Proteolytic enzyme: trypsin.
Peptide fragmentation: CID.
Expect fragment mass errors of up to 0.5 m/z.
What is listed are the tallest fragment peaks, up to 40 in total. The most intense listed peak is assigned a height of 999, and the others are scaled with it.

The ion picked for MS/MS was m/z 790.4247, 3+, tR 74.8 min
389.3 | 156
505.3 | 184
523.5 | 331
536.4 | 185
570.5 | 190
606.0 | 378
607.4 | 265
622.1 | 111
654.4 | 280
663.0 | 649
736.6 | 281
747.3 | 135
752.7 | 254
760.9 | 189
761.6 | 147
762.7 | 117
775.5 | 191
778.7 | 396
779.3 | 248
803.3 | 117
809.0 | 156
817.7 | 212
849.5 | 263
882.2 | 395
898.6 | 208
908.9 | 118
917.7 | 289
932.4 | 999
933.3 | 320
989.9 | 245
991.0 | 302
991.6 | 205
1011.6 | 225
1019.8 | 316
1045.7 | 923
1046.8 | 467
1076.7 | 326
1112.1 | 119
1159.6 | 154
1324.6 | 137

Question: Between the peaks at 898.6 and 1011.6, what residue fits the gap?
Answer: The step is 113.0; leucine or isoleucine (L/I) has residue mass 113.1 and matches it.

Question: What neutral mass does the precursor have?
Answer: Subtract 1.00728 from the m/z and multiply the result by 3: 2368.252 Da.

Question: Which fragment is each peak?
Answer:
- y4, 389.3
- y5, 536.4
- y6, 607.4
- y8, 849.5
- y10, 1045.7
- y10++, 523.5
- y11, 1159.6
- b8, 898.6
- b9, 1011.6
- b10++, 570.5
- b11++, 606.0
- b12, 1324.6
- b12++, 663.0
- b14++, 760.9
- b15++, 817.7
- b16++, 882.2
- b17++, 917.7
- b18++, 991.0
- b19++, 1019.8
- b20++, 1076.7
- y14++ or y7, 736.6
- b21++ or y21-H2O++, 1112.1
- y10 iso1, 1046.8

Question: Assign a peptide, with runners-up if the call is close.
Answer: KGNLEDQIIQANPVLEAFGNAK (confidence 90%)

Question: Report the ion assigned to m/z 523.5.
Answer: mz=523.5; ion=y10++; description=the last 10 residues (PVLEAFGNAK), charge 2+

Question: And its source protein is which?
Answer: Myosin heavy chain, striated muscle (A0A8W8MAA6), residues 257 to 278; number of other genes with the same peptide: 1.

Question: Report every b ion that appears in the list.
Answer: b8, b9, b10, b11, b12, b14, b15, b16, b17, b18, b19 and b20.